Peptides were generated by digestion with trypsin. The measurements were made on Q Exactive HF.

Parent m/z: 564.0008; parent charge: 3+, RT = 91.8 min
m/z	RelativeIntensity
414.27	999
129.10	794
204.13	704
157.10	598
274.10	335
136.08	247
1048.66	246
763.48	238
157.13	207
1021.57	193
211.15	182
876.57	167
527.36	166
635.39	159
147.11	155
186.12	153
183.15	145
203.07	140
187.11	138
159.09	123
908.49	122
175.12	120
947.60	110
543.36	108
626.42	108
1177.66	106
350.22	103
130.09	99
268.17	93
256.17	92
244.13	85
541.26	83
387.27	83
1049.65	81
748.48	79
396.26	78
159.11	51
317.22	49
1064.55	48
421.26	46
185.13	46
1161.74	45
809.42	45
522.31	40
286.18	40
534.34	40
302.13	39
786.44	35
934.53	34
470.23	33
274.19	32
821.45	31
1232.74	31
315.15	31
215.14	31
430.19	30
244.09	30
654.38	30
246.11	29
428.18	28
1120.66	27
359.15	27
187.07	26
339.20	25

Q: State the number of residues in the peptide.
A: 17 residues in total.

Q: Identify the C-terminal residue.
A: K, that is, lysine.

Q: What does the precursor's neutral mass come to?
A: By the relation M = (m/z − 1.00728) × 3, M is 1688.981 Da.

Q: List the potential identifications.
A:
- VGVSDALTALHVIPIGK, 99%

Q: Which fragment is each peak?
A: 129.10 is a2+; 130.09 is y1-NH3+; 147.11 is y1+; 157.10 is b2+; 157.13 is int(AL-CO); 159.11 is y3++; 183.15 is int(IP-CO); 185.13 is int(AL); 186.12 is y2-H2O+; 187.07 is int(DA); 187.11 is y2-NH3+; 203.07 is int(SD); 204.13 is y2+; 211.15 is int(IP); 215.14 is int(LT); 244.13 is int(GVS); 256.17 is b3+; 268.17 is int(PIG); 274.10 is int(SDA); 286.18 is int(ALT); 302.13 is int(VSD); 317.22 is y3+; 350.22 is int(LHV); 396.26 is y4-H2O+; 414.27 is y4+; 421.26 is int(ALHV); 527.36 is y5+; 626.42 is y6+; 763.48 is y7+; 876.57 is y8+; 947.60 is y9+; 1161.74 is y11+

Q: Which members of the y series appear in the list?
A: y1, y2, y3, y4, y5, y6, y7, y8, y9 and y11.

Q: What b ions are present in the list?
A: b2 and b3.

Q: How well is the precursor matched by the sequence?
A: Calc. m/z 564.0014, error -1.1 ppm.